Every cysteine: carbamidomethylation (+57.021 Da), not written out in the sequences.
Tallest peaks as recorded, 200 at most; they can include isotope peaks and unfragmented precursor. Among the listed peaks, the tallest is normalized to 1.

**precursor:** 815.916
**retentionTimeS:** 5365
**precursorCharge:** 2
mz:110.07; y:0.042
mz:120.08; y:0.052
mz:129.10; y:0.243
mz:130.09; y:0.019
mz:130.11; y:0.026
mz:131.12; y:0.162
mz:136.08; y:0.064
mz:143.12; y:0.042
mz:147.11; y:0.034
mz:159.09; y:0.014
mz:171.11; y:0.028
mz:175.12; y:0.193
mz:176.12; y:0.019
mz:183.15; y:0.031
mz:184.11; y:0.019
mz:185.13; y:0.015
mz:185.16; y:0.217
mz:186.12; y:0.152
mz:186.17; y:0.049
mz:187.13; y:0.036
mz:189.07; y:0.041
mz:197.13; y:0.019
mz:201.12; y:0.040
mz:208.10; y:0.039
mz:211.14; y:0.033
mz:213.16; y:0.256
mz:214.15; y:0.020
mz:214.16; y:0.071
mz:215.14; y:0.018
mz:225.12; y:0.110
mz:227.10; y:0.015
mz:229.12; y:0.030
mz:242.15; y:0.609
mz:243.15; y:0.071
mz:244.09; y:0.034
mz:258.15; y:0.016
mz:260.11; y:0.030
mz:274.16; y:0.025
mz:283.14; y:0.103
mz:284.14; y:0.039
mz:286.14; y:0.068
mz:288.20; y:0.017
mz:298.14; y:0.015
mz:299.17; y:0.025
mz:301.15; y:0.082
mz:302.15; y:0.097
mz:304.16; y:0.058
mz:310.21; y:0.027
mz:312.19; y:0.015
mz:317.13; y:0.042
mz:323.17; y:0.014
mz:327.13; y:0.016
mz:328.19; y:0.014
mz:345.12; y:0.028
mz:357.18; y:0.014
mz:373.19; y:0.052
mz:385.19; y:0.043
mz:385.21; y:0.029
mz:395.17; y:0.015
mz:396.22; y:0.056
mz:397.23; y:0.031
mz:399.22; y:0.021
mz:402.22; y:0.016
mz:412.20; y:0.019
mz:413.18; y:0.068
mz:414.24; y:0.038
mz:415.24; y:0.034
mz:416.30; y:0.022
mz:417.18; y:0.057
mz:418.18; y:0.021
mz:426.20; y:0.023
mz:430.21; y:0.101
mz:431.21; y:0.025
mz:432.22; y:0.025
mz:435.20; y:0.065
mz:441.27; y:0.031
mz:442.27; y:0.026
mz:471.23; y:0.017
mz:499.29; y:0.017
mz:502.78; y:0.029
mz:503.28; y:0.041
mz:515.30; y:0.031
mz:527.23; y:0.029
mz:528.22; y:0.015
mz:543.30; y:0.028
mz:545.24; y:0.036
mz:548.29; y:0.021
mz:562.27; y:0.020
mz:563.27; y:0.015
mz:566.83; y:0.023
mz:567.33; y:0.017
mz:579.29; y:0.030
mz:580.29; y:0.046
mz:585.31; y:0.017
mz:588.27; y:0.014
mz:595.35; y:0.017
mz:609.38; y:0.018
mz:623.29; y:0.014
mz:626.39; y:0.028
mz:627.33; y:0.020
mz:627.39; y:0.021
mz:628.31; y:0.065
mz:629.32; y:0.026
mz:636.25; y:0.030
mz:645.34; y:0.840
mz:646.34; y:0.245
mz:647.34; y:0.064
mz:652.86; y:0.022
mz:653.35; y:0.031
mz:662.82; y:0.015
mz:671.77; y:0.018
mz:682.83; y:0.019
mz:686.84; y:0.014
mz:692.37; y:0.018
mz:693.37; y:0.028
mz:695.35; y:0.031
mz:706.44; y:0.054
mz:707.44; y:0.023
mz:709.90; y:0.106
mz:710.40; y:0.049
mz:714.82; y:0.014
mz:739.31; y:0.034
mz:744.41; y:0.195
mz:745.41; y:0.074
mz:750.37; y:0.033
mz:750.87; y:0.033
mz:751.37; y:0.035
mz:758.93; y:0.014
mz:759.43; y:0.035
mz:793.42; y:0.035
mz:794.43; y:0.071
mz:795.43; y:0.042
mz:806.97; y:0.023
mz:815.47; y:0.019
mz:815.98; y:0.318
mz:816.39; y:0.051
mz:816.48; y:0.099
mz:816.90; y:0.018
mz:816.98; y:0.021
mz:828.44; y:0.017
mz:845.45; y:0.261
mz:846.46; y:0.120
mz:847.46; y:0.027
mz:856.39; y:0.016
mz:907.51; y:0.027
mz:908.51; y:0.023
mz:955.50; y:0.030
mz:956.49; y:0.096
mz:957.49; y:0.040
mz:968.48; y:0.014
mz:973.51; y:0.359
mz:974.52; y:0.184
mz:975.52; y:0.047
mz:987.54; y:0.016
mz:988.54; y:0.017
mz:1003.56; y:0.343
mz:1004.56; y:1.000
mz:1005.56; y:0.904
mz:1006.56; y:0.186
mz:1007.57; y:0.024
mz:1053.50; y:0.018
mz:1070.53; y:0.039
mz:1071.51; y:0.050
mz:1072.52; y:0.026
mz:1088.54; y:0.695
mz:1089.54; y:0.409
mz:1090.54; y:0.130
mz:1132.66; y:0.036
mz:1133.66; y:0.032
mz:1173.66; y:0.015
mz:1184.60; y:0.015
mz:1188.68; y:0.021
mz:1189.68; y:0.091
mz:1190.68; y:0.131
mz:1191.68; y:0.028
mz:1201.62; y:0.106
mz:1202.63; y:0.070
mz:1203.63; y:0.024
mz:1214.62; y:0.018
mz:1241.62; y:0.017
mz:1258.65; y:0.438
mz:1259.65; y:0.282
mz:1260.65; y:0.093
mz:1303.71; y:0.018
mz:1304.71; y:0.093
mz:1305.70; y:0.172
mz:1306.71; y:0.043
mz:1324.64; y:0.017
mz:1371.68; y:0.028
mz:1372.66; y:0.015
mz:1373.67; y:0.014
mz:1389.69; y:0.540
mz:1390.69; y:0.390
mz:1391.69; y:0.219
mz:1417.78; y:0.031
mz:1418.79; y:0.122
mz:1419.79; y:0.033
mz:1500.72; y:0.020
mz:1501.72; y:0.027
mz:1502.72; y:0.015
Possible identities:
- IQMGIDQTVPLMER (secure)
Modifications: none | Chemical formula: C69H119N19O22S2 | Calculated monoisotopic mass: 1629.8218 Da | Matched intensity: 54% | Bond coverage: 12 of 13 | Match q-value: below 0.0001 | Source protein: BLOC-1-related complex subunit 5 (Borcs5, Q9D920) | Position in protein: 159-172 | Neutral mass: 1629.817 Da | Stretches of unproven order: I1-Q2
Annotation: GI-28 internal 143.12, GI internal 171.11, y1 175.12, y1 isotope 176.12, PL-28 internal 183.15, MG internal 189.07, VP internal 197.13, TV internal 201.12, PL internal 211.14, a2 214.15, b2-17 225.12, ID internal 229.12, b2 242.15, b2 isotope 243.15, DQ internal 244.09, QM internal 260.11, GID internal 286.14, MGI internal 302.15, y2 304.16, VPL internal 310.21, QMG internal 317.13, IDQ internal 357.18, b3 373.19, a4 402.22, b4-18 412.20, b4-17 413.18, MGID internal 417.18, y3-17 418.18, b4 430.21, b4 isotope 431.21, y3 435.20, PLME internal 471.23, a5 515.30, b5 543.30, y4 548.29, y5-18 627.33, y5-17 628.31, y5-17 isotope 629.32, y5 645.34, y5 isotope 646.34, y5 2nd isotope 647.34, y12-17^2 686.84, y12^2 695.35, y6 744.41, y6 isotope 745.41, y13-18^2 750.37, y13-18^2 isotope 750.87, y13-18^2 2nd isotope 751.37, y7-17 828.44, y7 845.45, y7 isotope 846.46, y7 2nd isotope 847.46, y8-18 955.50, y8-17 956.49, y8-17 isotope 957.49, b9-18 968.48, y8 973.51, y8 isotope 974.52, y8 2nd isotope 975.52, y9-18 1070.53, y9-17 1071.51, y9-17 isotope 1072.52, y9 1088.54, y9 isotope 1089.54, y9 2nd isotope 1090.54, y10-17 1184.60, y10 1201.62, y10 isotope 1202.63, y10 2nd isotope 1203.63, y11-17 1241.62, y11 1258.65, y11 isotope 1259.65, y11 2nd isotope 1260.65, y12-18 1371.68, y12-17 1372.66, y12-17 isotope 1373.67, y12 1389.69, y12 isotope 1390.69, y12 2nd isotope 1391.69, y13-17 1500.72, y13-17 isotope 1501.72, y13-17 2nd isotope 1502.72

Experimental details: The sample material stems from Mus musculus. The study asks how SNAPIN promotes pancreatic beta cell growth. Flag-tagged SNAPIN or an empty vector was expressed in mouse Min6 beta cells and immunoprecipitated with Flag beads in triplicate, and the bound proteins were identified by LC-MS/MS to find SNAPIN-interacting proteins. Enzymatic digestion was performed using trypsin. Instrument used: Orbitrap Fusion Lumos. Fragmentation used: HCD.